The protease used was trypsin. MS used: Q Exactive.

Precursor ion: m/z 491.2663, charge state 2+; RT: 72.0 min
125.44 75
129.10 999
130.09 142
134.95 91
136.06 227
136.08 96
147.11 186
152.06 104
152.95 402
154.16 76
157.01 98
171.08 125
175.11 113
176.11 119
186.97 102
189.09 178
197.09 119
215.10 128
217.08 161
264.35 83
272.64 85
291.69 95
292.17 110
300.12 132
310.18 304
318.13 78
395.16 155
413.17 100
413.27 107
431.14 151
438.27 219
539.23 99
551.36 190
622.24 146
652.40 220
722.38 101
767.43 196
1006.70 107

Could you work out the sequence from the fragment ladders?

With a charge of 2+, the precursor at m/z 491.2663 amounts to 980.518 Da as a neutral molecule.

y series, reading in from the C-terminus, initial value water plus a proton (19.018):
y1 147.11: +128.09 = K
y2 310.18: +163.07 = Y
y3 438.27: +128.09 = K
y4 551.36: +113.09 = L/I
y5 652.40: +101.04 = T
y6 767.43: +115.03 = D
What is left from the last y ion to MH+: 214.10 = possibly D + V

The steps fix [214.10]DTLKYK, where a mass stands for residues that they leave open. L stands for leucine or isoleucine, which have the same mass.

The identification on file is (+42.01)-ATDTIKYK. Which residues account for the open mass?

- (+42.01)-AT: calculated 214.095, observed 214.10
The whole peptide comes to 980.518 Da, against 980.518 measured.

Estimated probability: 0.99
Peak assignments: y1-H2O = 129.10, y1-NH3 = 130.09, imm(Y) = 136.08, y1 = 147.11, b2-H2O = 197.09, b2 = 215.10, y2-H2O = 292.17, internal-TDT-H2O = 300.12, y2 = 310.18, internal-TDT = 318.13, b4-H2O = 413.17, y3 = 438.27, y4 = 551.36, y5 = 652.40, y6 = 767.43